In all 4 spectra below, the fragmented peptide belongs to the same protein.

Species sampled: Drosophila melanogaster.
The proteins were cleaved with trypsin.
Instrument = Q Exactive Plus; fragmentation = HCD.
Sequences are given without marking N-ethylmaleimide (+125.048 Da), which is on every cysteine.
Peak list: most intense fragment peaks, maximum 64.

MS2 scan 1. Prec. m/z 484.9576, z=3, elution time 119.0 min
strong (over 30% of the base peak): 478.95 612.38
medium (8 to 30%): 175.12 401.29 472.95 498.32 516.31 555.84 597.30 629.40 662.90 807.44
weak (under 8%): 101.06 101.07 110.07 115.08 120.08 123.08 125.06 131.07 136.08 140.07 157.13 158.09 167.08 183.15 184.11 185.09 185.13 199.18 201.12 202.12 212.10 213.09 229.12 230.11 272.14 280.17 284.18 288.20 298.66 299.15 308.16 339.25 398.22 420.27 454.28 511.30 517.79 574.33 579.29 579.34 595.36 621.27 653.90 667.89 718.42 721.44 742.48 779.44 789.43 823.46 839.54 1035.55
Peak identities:
- y1 +R, 175.12
- y2 +L, 288.20
- y3 +L, 401.29
- y4 +D, 516.31
- y5 +L, 629.40
- y6 +L, 742.48
- y7 +P, 839.54
- y7^2, 420.27
- y8^2 +R, 498.32
- y9^2 +D, 555.84
- y10^2 +L, 612.38
- y11^2 +T, 662.90
- b2 +QT, 230.11
- y1-17, 158.09
- y11-18^2, 653.90
- b2-18, 212.10
- b2-17, 213.09
- b5-17, 597.30
- b5-18^2, 298.66
- b5-17^2, 299.15
- b7-17, 807.44
- b9-17, 1035.55
- b9-18^2, 517.79
- b10-18^2, 574.33
- a1, 101.07
- a2, 202.12
- precursor-18^3, 478.95
- int(LD-28), 201.12
- int(LD), 229.12
- int(DR), 272.14
Suggested sequence: QTLDRPLLDLLR
Confidence: 0.99
Other candidates: n/a

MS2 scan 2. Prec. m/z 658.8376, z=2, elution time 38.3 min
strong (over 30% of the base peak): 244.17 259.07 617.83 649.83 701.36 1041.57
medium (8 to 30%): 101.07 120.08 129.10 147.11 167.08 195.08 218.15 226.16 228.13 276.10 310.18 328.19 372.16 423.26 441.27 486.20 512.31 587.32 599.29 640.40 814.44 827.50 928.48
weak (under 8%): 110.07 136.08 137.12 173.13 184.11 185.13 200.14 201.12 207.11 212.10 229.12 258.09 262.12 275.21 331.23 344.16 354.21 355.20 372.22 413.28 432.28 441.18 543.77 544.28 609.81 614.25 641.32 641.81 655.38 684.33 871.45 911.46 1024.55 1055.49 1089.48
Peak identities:
- y1 +K, 147.11
- y2 +P, 244.17
- y3 +Q, 372.22
- y5 +SQ, 587.32
- y6 +N, 701.36
- y7 +L, 814.44
- y8 +N, 928.48
- y9 +L, 1041.57
- b2 +QM[Oxidation], 276.10
- y1-18, 129.10
- y2-18, 226.16
- y3-18, 354.21
- y3-17, 355.20
- y6-17, 684.33
- y8-17, 911.46
- y9-17, 1024.55
- b2-64, 212.10
- b2-18, 258.09
- b2-17, 259.07
- b3-17, 372.16
- b4-17, 486.20
- b5-17, 599.29
- b9-18, 1055.49
- a1, 101.07
- precursor-18^2, 649.83
- int(LN-28), 200.14
- int(LN), 228.13
Suggested sequence: QM[Oxidation]LNLNSQQPK
Confidence: 0.99
Other candidates: n/a

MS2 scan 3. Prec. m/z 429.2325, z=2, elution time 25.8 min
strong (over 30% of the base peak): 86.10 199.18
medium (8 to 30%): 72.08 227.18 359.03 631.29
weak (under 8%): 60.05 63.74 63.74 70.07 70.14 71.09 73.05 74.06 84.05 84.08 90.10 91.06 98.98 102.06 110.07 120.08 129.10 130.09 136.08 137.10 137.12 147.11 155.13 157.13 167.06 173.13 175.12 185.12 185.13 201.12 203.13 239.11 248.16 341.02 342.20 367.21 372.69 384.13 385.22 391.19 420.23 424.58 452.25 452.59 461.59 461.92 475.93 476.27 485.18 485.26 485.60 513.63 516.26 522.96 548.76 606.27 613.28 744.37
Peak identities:
- y1 +K, 147.11
- y2 +T, 248.16
- y3 +H, 385.22
- y4 +M, 516.26
- y5 +D, 631.29
- y6 +I, 744.37
- y6^2, 372.69
- b2 +LI, 227.18
- b3 +D, 342.20
- y1-18, 129.10
- y1-17, 130.09
- y3-18, 367.21
- y5-18, 613.28
- a2, 199.18
- precursor-18^2, 420.23
- int(HT), 239.11
- int(DMH), 384.13
- int(DMHT), 485.18
- T immonium, 74.06
- K-17 immonium, 84.08
- L/I immonium, 86.10
- H immonium, 110.07
Suggested sequence: LIDMHTK
Confidence: 0.99
Other candidates: n/a

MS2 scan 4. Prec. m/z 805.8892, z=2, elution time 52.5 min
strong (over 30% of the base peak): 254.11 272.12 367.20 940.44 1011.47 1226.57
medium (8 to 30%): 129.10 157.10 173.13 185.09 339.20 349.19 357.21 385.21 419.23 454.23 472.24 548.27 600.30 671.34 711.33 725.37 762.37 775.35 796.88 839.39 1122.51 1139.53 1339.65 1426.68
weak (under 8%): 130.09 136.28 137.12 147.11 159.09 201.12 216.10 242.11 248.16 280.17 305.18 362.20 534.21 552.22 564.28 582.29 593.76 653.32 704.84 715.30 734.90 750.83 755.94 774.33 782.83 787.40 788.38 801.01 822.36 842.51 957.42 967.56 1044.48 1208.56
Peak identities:
- y1 +K, 147.11
- y2 +T, 248.16
- y3 +G, 305.18
- y4 +G, 362.20
- y5 +G, 419.23
- y6 +E, 548.27
- y7 +Y, 711.33
- y8 +Q, 839.39
- y9 +T, 940.44
- y10 +A, 1011.47
- y11 +Q, 1139.53
- y12 +S, 1226.57
- y13 +I, 1339.65
- y14 +S, 1426.68
- y15^2 +P, 762.37
- b2 +SP, 185.09
- b3 +S, 272.12
- b4 +I, 385.21
- b5 +S, 472.24
- b6 +Q, 600.30
- b7 +A, 671.34
- y1-18, 129.10
- y1-17, 130.09
- y8-17, 822.36
- y11-17, 1122.51
- y12-18, 1208.56
- y14-18^2, 704.84
- b3-18, 254.11
- b4-18, 367.20
- b5-18, 454.23
- b6-18, 582.29
- b7-18, 653.32
- a2, 157.10
- a4, 357.21
- precursor-18^2, 796.88
- int(SI-28), 173.13
- int(SI), 201.12
- int(SQ), 216.10
Suggested sequence: SPSISQATQYEGGGTK
Confidence: 0.99
Other candidates: n/a

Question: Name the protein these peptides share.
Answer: Protein sly1 homolog (Slh, Q24179).

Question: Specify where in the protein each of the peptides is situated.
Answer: QMLNLNSQQPK (14-24), LIDMHTK (382-388), QTLDRPLLDLLR (416-427), SPSISQATQYEGGGTK (486-501).

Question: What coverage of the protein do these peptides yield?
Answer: Of 639 residues, they cover 46 (7%).